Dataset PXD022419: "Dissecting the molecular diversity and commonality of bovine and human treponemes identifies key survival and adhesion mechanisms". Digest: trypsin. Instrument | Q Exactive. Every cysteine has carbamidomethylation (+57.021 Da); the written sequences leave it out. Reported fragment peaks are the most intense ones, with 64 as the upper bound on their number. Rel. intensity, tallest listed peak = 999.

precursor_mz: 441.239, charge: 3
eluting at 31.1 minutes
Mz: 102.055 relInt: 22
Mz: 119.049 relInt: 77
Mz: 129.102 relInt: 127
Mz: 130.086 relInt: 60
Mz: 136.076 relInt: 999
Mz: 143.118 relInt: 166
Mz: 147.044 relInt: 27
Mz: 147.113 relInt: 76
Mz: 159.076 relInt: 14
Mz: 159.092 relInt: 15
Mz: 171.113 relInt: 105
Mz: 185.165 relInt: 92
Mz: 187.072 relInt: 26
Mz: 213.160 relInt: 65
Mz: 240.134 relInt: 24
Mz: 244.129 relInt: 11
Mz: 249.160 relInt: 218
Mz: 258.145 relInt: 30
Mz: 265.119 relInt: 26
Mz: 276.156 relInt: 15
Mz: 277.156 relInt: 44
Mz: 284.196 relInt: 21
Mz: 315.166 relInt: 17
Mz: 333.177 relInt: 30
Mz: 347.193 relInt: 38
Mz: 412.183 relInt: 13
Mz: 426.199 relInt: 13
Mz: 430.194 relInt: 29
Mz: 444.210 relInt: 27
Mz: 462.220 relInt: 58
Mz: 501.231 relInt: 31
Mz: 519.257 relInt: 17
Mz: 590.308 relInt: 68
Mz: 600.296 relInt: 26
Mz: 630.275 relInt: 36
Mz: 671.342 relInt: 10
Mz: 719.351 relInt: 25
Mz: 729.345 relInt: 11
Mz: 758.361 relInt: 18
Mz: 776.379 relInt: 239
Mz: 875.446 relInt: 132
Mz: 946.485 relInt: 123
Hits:
- YLVAVGEKDAEK 99%
Modified residues: none | Elemental formula: C59H96N14O20 | Calculated mass: 1320.6925 Da | Intensity explained: 87% | Bonds covered: 9 of 11 | Source protein: Small ribosomal subunit protein bS20 (rpsT, A0A0B7GX13) | Location: 35-46 | Precursor neutral mass: 1320.695 Da
Labelled peaks: 147.113 [y1], 276.156 [y2], 347.193 [y3], 462.220 [y4], 719.351 [y6], 776.379 [y7], 875.446 [y8], 946.485 [y9], 277.156 [b2], 129.102 [y1-H2O], 130.086 [y1-NH3], 258.145 [y2-H2O], 444.210 [y4-H2O], 758.361 [y7-H2O], 249.160 [a2], 143.118 [internal VA-CO], 159.076 [internal GE-CO], 171.113 [internal VA], 185.165 [internal LV-CO], 187.072 [internal GE], 213.160 [internal LV], 244.129 [internal KD], 284.196 [internal LVA], 315.166 [internal GEK], 430.194 [internal GEKD], 102.055 [imm(E)], 136.076 [imm(Y)]